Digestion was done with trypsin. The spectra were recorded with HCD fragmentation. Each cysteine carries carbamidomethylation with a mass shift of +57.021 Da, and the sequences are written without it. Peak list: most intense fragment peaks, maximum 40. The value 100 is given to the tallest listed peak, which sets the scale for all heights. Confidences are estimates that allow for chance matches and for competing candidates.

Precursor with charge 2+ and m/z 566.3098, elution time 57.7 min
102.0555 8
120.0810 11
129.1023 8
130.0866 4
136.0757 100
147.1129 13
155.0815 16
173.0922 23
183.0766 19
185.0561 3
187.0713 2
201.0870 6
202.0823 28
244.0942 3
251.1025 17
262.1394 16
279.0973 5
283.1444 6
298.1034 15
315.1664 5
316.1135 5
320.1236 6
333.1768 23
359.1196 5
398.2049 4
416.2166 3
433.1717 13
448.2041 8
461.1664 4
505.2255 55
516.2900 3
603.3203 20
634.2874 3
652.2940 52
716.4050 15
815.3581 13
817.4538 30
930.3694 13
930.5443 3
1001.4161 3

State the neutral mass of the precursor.
Neutral mass = 2 × (m/z − 1.00728) = 1130.605 Da.

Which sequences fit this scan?
SNITISNAVGR
How sure: high, 99%

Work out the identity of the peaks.
m/z 516.29: y5+
m/z 603.32: y6+
m/z 716.41: y7+
m/z 817.45: y8+
m/z 930.54: y9+
m/z 202.08: b2+
m/z 315.17: b3+
m/z 416.22: b4+
m/z 185.06: b2-NH3+
m/z 398.20: b4-H2O+